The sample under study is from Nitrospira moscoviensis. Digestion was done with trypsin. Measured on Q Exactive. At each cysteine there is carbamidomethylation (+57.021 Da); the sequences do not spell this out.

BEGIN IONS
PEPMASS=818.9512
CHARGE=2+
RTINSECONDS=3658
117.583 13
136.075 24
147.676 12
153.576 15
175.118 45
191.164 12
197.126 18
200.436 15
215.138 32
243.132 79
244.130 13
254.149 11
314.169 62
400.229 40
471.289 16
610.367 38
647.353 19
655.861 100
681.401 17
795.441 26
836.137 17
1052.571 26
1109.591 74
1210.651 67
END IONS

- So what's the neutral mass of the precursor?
  1635.888 Da, where the mass equals 2 times (m/z − 1.00728).

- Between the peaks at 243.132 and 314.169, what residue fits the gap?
  Observed 71.037, residue mass 71.037, matched to alanine (A).

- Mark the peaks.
    175.12 y1
  400.23 y3
  610.37 y5
  681.40 y6
  795.44 y7
  1052.57 y10
  1109.59 y11
  1210.65 y12
  243.13 b2
  314.17 b3
  215.14 a2

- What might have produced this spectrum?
  LEALTGGSLNAPLPQR, probability 0.99

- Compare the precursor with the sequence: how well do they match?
  The calculated m/z is 818.9545, so the error is -4.0 ppm.

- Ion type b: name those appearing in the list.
  b2 and b3.

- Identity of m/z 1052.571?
  m/z 1052.571: y10, the last 10 residues (GSLNAPLPQR), charge 1+.